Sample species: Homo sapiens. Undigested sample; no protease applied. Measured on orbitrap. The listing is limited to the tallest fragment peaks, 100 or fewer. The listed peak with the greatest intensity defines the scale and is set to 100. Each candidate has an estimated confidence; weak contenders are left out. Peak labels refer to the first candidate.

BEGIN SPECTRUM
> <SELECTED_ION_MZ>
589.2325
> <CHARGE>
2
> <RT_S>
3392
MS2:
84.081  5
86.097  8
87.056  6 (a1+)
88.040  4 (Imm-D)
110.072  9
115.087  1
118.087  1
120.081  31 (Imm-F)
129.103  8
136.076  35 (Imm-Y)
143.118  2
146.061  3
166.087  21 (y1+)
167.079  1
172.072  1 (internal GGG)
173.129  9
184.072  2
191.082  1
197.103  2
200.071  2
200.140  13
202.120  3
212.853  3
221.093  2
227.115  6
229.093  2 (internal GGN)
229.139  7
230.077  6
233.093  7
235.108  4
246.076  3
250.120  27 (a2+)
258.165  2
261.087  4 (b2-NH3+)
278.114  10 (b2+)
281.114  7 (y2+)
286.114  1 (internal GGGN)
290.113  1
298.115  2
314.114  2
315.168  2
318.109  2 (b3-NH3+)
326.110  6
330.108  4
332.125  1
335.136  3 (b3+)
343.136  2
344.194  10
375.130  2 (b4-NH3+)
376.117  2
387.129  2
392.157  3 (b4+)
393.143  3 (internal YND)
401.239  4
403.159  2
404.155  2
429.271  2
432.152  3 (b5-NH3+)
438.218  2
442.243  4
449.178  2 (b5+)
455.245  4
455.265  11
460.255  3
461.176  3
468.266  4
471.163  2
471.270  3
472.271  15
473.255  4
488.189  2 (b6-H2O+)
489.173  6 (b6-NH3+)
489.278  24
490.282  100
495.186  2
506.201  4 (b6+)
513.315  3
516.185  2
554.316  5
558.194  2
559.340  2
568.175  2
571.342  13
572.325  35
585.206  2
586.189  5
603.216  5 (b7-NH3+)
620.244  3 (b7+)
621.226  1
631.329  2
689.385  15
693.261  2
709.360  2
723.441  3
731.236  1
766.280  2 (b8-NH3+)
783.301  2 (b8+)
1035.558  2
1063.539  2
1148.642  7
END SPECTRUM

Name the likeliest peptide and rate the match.
NYGGGGNYNDF 99%

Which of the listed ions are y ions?
y1 and y2.

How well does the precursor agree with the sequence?
Theoretical m/z = 589.2309, thus error = +2.7 ppm.

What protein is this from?
Heterogeneous nuclear ribonucleoprotein A3 (HNRNPA3, P51991), residues 322 to 332.

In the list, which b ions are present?
b2, b3, b4, b5, b6, b7 and b8.